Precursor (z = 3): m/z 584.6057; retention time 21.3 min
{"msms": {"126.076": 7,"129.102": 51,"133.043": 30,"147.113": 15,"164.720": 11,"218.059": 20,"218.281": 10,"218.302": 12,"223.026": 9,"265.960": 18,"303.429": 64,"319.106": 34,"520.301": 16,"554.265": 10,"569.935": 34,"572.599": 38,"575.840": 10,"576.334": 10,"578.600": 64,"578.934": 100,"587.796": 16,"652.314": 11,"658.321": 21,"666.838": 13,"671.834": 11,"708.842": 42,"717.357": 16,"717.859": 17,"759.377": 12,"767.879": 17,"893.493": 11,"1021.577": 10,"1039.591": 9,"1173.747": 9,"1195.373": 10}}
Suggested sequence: C[Carbamidomethyl]GTTSAPGRATC[Carbamidomethyl]RNSR 0.90
Mods: carbamidomethylation on C1 and carbamidomethylation on C12 | Calculated mass: 1750.7951 Da | Precursor mass error: +0.1 ppm | Backbone bonds with an ion: 4 of 15 | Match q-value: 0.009 | Observed mass: 1750.795 Da | Stretches of unproven order: C1-G2, S5-A6, P7-R16
Peak identities:
133.043,a1
218.059,b2
319.106,b3
578.600,precursor-H2O(3+)
578.934,precursor-NH3(3+)
587.796,y10(2+)
658.321,y12-NH3(2+)
666.838,y12(2+)
708.842,y13-NH3(2+)
717.357,y13(2+)
717.859,y13(2+) 13C
767.879,y14(2+)

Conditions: The sample was taken from Drosophila virilis. Sample details: treatment: FLAG pull-down of MSL2vir-FLAG; extract: anti-FLAG affinity purification, on-bead tryptic digest. Protease: trypsin. The instrument was Q Exactive HF, and the fragmentation method was HCD.